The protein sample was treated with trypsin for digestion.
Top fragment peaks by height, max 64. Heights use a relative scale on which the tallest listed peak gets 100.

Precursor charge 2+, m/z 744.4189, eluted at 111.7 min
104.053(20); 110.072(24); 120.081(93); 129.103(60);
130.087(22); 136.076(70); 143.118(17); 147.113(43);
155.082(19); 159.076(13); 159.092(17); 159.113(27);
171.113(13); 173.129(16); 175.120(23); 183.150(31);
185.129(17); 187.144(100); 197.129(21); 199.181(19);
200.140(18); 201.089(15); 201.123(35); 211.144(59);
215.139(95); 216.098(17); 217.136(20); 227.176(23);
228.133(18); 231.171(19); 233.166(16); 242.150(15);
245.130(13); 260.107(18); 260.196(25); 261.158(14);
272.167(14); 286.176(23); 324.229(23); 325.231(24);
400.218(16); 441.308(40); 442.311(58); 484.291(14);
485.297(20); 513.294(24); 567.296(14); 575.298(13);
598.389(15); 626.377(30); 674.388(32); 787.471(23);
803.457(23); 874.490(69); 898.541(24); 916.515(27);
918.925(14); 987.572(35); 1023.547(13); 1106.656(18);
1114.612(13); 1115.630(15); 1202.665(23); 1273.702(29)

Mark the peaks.
ion	m/z
y1 +K	147.11
y2 +I	260.20
y7	803.46
y8 +A	874.49
y9 +I	987.57
y10 +Q	1115.63
y11 +S	1202.67
y12 +A	1273.70
b2 +TL	215.14
b3 +A	286.18
y1-H2O	129.10
y1-NH3	130.09
b2-H2O	197.13
a2	187.14
internal LASQ	400.22

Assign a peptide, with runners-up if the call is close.
TLASQIASDLLDIK
How sure: very strong

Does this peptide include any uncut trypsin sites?
No site was missed.

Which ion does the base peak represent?
Ion a2 is the peak at m/z 187.144: the first 2 residues (TL), charge 1+, minus CO.

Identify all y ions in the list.
y1, y2, y7, y8, y9, y10, y11 and y12.